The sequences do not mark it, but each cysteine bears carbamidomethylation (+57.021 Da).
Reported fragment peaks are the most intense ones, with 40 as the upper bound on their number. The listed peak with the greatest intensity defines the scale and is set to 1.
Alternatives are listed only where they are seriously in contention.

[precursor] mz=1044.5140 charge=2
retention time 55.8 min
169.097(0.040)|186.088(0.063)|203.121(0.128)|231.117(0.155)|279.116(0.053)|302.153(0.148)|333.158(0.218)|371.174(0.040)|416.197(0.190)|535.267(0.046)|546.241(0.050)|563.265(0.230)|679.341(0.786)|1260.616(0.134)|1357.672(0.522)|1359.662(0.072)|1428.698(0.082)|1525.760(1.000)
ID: MVANFPAPPTEEASTAIWR - 90%
Formula: C94H142N24O28S
Monoisotopic mass: 2087.0146 Da
Error: -0.6 ppm
Matched intensity: 96%
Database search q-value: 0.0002
From protein: Soluble lytic murein transglycosylase SdpA (sdpA, A0A0H3C7P1)
Location: 287-305
Precursor neutral mass: 2087.013 Da
Annotation: 169.097 internal PA, 186.088 internal AN, 203.121 a2, 231.117 b2, 302.153 b3, 333.158 internal ANF, 416.197 b4, 535.267 a5, 546.241 b5-17, 563.265 b5, 679.341 y12^2, 1260.616 y11, 1357.672 y12, 1428.698 y13, 1525.760 y14

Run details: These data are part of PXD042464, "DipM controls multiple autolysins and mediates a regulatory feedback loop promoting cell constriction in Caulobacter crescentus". Sample source (organism): Caulobacter vibrioides. Conditions of this sample: strain: NA1000 derivative; material: cells; extract: anti-FLAG co-immunoprecipitation after formaldehyde crosslinking. Protease for the digest: trypsin. Acquisition: HCD on Q Exactive Plus.